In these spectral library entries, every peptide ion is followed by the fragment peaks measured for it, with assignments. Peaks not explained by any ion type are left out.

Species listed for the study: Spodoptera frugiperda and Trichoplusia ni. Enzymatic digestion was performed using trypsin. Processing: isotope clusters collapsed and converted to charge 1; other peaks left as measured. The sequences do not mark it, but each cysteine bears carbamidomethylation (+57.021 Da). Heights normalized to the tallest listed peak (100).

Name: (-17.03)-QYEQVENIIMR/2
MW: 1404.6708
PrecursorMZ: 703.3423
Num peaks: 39
112.087 5 imm. R-NH3
136.076 41 imm. Y
158.093 8 y1-NH3
175.119 79 y1
199.181 9 int(II-CO)
200.139 13 int(QV-CO)
201.124 10 int(VE-CO)
217.135 5 int(IM-CO)
227.176 6 int(II)
228.134 7 int(QV)
229.118 7 int(VE)
240.098 34 int(EQ-H2O)
244.093 11 int(EN)
245.131 2 int(IM)
247.108 51 a2
258.109 28 int(EQ)
275.102 44 b2
289.134 8 y2-NH3
306.159 32 y2
339.166 6 int(EQV-H2O)
343.161 3 int(VEN)
357.177 9 int(EQV)
376.150 5 a3
402.216 2 y3-NH3
404.145 36 b3
419.243 38 y3
421.172 15 int(YEQ)
532.205 27 b4
532.328 15 y4
603.278 3 a5
631.274 7 b5
646.372 43 y5
757.406 8 y6-H2O
758.393 8 y6-NH3
775.412 100 y6
874.482 63 y7
984.530 11 y8-H2O
985.516 15 y8-NH3
1002.541 12 y8
Est. probability: 99%

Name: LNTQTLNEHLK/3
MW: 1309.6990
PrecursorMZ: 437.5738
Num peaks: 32
110.072 66 imm. H
129.102 28 y1-H2O
130.086 29 y1-NH3
147.113 46 y1
200.140 14 a2
211.108 36 b2-NH3
228.134 58 b2
242.187 5 y2-H2O
260.197 37 y2
311.171 10 b3-H2O
313.150 10 int(TQT-H2O)
329.182 14 b3
331.161 8 int(TQT)
363.141 17 int(NEH-H2O)
380.193 14 int(EHL)
381.152 49 int(NEH)
397.256 52 y3
440.211 6 b4-NH3
482.765 10 y8-H2O++
494.237 40 int(LNEH)
508.289 13 y4-H2O
526.299 23 y4
540.279 7 b5-H2O
623.316 23 y5-NH3
640.341 100 y5
753.425 50 y6
836.458 6 y7-H2O
837.453 11 y7-NH3
854.472 87 y7
965.508 45 y8-NH3
982.535 8 y8
1179.609 8 y10-H2O
Est. probability: 99%

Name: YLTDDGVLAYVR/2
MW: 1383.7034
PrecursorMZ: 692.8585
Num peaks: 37
136.076 100 imm. Y
157.133 2 int(LA-CO)
158.092 3 y1-NH3
175.119 21 y1
185.129 2 int(LA)
185.165 5 int(VL-CO)
187.144 4 int(LT-CO)
189.087 3 int(TD-CO)
197.128 3 int(LT-H2O)
199.072 1 int(TD-H2O)
213.159 3 int(VL)
215.139 7 int(LT)
217.081 5 int(TD)
235.107 2 int(AY)
249.159 73 a2
257.161 4 y2-NH3
272.123 3 int(DGV)
274.187 3 y2
277.154 20 b2
332.108 3 int(TDD)
341.217 2 int(GVLA)
348.191 3 int(LAY)
378.201 2 b3
389.128 2 int(TDDG)
420.225 4 y3-NH3
437.250 8 y3
491.260 2 y4-NH3
508.288 14 y4
621.371 28 y5
720.439 5 y6
777.460 42 y7
892.487 26 y8
1007.514 21 y9
1090.554 3 y10-H2O
1091.538 2 y10-NH3
1108.562 60 y10
1221.645 5 y11
Est. probability: 99%

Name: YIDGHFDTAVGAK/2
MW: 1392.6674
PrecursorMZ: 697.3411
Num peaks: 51
110.072 31 imm. H
120.081 3 imm. F
129.066 3 int(GA)
129.102 38 y1-H2O
130.086 30 y1-NH3
136.076 100 imm. Y
147.113 43 y1
157.097 2 int(VG)
167.093 6 int(GH-CO)
171.113 2 int(AV)
173.092 2 int(TA)
195.088 14 int(GH)
200.140 4 y2-H2O
201.124 3 y2-NH3
218.150 18 y2
228.135 2 int(AVG)
249.160 79 a2
275.172 52 y3
277.154 9 b2
285.134 5 int(HF)
310.114 18 int(DGH)
342.156 4 int(GHF)
364.149 2 int(FDT)
374.240 16 y4
392.182 3 b3
400.161 3 int(HFD)
423.200 3 int(IDGH)
435.188 3 int(FDTA)
445.277 7 y5
457.183 9 int(DGHF)
546.325 16 y6
558.268 11 a5
586.262 10 b5
661.352 19 y7
705.334 4 a6
733.329 5 b6
790.411 2 y8-H2O
808.420 40 y8
848.359 3 b7
931.389 6 b8-H2O
945.479 29 y9
949.404 5 b8
992.445 3 a9
1002.503 12 y10
1020.441 13 b9
1099.514 8 y11-H2O
1117.528 48 y11
1119.521 4 b10
1176.530 4 b11
1212.603 3 y12-H2O
1230.612 8 y12
Est. probability: 99%

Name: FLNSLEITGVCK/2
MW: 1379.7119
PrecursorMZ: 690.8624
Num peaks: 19
120.081 100 imm. F
129.102 41 y1-H2O
130.086 20 y1-NH3
133.043 12 imm. C(cam)
147.113 33 y1
233.165 41 a2
261.159 15 b2
289.131 7 y2-H2O
307.143 53 y2
315.166 7 int(LNS)
358.177 4 b3-NH3
444.212 6 int(NSLE)
463.234 11 y4
564.281 17 y5
677.370 16 y6
806.409 13 y7
919.489 7 y8
1006.520 9 y9
1120.565 9 y10
Est. probability: 99%

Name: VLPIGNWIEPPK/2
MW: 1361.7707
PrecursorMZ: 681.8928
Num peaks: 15
129.102 13 y1-H2O
130.087 7 y1-NH3
147.113 15 y1
159.092 7 imm. W
185.165 40 a2
213.160 13 b2
226.154 5 y2-H2O
244.165 24 y2
323.208 5 y3-H2O
341.219 100 y3
452.251 11 y4-H2O
470.260 8 y4
940.488 42 y8
1053.573 14 y9
1150.624 25 y10
Est. probability: 99%